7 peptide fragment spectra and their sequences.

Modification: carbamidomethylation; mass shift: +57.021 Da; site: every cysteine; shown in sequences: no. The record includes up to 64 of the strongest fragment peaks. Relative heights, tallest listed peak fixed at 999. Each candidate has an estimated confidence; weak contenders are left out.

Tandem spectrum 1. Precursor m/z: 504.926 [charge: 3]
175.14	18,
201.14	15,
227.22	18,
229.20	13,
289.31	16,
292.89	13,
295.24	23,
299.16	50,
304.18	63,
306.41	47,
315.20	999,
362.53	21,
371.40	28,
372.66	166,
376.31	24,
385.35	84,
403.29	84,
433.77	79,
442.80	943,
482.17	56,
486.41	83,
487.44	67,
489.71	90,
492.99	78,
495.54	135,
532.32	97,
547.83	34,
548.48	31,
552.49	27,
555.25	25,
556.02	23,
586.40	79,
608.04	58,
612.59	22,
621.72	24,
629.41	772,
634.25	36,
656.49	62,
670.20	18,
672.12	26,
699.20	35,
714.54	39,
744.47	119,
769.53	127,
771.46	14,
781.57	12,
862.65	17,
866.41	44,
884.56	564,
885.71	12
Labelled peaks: y6++ 372.66; b8 769.53; y6 744.47; b8++ 385.35; y2 304.18; b11++ 547.83; y12++ 672.12; b8-H2O++ 376.31
Candidate: LGDTAIVVNPNDER [0.90]
Explained intensity: 12%

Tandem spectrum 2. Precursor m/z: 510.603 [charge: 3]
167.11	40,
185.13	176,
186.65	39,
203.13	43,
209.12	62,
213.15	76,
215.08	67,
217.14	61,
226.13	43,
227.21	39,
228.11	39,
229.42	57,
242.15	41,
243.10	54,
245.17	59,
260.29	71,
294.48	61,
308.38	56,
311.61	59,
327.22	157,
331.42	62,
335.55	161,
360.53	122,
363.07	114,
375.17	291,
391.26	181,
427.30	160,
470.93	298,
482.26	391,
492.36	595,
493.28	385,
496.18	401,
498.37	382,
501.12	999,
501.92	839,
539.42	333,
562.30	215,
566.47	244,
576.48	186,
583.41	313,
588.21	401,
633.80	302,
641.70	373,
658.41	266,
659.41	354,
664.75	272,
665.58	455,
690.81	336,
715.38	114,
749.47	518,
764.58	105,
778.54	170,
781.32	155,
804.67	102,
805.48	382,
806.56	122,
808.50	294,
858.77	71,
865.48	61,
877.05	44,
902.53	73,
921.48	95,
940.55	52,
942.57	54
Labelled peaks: y7 749.47; y9++ or b9++ 496.18; y12++ 659.41; y5 or b5 539.42; y7++ or y4-NH3 375.17; b7++ 391.26; a2 185.13; b3 327.22; b7 781.32; b2 213.15; y2-NH3 217.14
Candidate: VLNPDNQPIFGTSK [0.98]
Explained intensity: 21%

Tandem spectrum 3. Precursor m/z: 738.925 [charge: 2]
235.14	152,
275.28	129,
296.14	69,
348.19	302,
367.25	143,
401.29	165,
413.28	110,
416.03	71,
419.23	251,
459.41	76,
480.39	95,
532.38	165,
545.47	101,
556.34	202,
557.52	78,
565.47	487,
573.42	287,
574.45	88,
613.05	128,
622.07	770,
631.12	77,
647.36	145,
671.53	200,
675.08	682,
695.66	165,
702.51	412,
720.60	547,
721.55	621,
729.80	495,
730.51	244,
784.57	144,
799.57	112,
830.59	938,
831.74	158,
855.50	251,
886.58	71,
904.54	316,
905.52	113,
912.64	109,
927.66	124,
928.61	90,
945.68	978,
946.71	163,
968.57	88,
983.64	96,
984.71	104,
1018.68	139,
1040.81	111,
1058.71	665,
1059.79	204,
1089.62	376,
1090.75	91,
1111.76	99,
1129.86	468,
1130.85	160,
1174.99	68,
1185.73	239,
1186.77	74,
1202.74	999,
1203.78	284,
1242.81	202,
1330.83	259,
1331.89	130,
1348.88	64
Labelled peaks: b11 1202.74; y8 945.68; y7 830.59; y11++ 622.07; y9 1058.71; p-H2O++ 729.80; y10++ 565.47; y10 1129.86; y6 702.51; b10 1089.62; b8 904.54; b3 348.19; y5 573.42; b11 iso1 1203.78; b12 1330.83; b4 419.23; b11-NH3 1185.73; y9 iso1 1059.79; y11 1242.81; y5-NH3 or y10-H2O++ 556.34; y12++ 695.66; b4-H2O 401.29; b5 532.38; y8 iso1 946.71; y10 iso1 1130.85; y7 iso1 831.74; b2 235.14; b6 647.36; b9 1018.68; b12 iso1 1331.89; y2 275.28; y11-H2O++ 613.05; b8 iso1 905.52; b10++ 545.47; y10-H2O 1111.76; b10 iso1 1090.75; y5 iso1 574.45; y4 459.41; b11-NH3 iso1 1186.77; y7++ 416.03; b8-H2O 886.58
Candidate: SFLALDKENAIKK [0.99]
Explained intensity: 73%

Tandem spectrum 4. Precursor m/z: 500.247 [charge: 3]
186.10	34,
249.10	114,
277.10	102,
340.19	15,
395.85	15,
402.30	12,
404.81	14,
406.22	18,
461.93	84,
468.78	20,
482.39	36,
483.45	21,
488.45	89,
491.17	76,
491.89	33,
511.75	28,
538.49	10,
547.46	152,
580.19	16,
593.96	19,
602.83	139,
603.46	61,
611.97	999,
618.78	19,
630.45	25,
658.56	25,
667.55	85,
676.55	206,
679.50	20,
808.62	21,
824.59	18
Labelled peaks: y11++ 611.97; y12++ 676.55; y10++ 547.46; y11-H2O++ 602.83; a2 249.10; b2 277.10; y12-H2O++ 667.55; y9++ 511.75; y7 808.62; y6 679.50
Candidate: FEEATIETDKTSK [0.99]
Explained intensity: 74%

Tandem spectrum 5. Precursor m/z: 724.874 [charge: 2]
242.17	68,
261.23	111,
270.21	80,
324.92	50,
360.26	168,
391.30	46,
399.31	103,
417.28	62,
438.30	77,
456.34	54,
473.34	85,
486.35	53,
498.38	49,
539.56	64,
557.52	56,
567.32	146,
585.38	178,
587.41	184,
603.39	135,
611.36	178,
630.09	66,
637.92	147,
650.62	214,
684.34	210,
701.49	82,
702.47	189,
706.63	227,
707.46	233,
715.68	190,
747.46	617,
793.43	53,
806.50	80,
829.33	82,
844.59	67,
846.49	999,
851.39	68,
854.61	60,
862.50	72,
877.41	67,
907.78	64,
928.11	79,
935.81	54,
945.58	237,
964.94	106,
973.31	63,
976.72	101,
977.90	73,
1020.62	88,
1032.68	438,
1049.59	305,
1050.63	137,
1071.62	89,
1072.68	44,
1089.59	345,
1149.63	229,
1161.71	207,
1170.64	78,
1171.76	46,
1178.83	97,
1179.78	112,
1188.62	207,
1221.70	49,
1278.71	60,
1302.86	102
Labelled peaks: y7 846.49; y6 747.46; y9 1032.68; b10 1089.59; y8 945.58; b7-H2O 684.34; b11 1188.62; y10 1161.71; b7 702.47; y5 587.41; b6-H2O 585.38; y3 360.26; y11++ 637.92; b6 603.39; y2 261.23; b4-H2O 399.31; b10-H2O 1071.62; y4 473.34; b3-H2O 270.21; b11-H2O 1170.64; b8 862.50; b8-H2O 844.59; b4 417.28; y4-NH3 456.34; b5-H2O 486.35
Candidate: SSIESVVCNIVNK [0.99]
Explained intensity: 56%

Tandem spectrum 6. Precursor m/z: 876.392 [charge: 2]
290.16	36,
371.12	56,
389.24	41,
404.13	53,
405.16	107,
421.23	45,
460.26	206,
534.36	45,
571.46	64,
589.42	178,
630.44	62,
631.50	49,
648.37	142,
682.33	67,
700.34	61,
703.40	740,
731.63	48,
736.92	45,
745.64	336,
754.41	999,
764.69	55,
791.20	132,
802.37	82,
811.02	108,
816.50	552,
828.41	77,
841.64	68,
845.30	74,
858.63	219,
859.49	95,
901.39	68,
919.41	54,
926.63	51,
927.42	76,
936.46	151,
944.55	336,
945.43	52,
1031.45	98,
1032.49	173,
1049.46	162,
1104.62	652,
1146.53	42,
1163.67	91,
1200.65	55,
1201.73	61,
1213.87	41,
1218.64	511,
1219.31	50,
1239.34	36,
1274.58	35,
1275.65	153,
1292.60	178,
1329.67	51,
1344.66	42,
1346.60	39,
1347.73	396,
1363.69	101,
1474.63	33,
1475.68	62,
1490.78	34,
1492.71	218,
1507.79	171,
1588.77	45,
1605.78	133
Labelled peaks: y12++ 754.41; y6 703.40; y9 1104.62; y7 816.50; y10 1218.64; y11 1347.73; y8 944.55; y12-H2O++ 745.64; b12 1492.71; y4 460.26; b10 1292.60; y5 589.42; b8-NH3 1032.49; y12 1507.79; b8 1049.46; b10-NH3 1275.65; b7 936.46; b5 648.37; b13 1605.78; b6-NH3 791.20; y13++ 811.02; b3 405.16; b11 1363.69; b8-H2O 1031.45; b9 1163.67; y5-H2O 571.46; b5-H2O 630.44; b12-NH3 1475.68; y10-NH3 1201.73; y10-H2O 1200.65; b7-NH3 919.41; y8 iso1 945.43; y8-H2O 926.63; y11-H2O 1329.67; b13-NH3 1588.77; b4 534.36; b9-NH3 1146.53; y3 389.24; b11-NH3 1346.60; b10-H2O 1274.58; y12-NH3 1490.78; b12-H2O 1474.63
Candidate: MLCENCQLNEAELK [0.99]
Explained intensity: 84%

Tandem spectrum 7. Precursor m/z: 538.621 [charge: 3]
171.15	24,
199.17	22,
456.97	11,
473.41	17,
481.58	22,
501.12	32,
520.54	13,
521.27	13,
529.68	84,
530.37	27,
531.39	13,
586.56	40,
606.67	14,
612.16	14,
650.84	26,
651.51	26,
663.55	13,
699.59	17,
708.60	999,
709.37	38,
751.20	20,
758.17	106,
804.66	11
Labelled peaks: y11++ 708.60; y12++ 758.17; y8++ 529.68; y9++ 586.56; y10++ 650.84; a2 171.15; b2 199.17
Candidate: VVDEILELDEQRR [0.99]
Explained intensity: 81%

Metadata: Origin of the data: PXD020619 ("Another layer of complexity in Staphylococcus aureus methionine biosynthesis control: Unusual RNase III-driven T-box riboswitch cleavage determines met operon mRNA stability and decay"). The sample originates from Staphylococcus aureus subsp. aureus str. Newman. The protease used was trypsin. Low-resolution MS/MS; allow 0.5 m/z on fragment masses.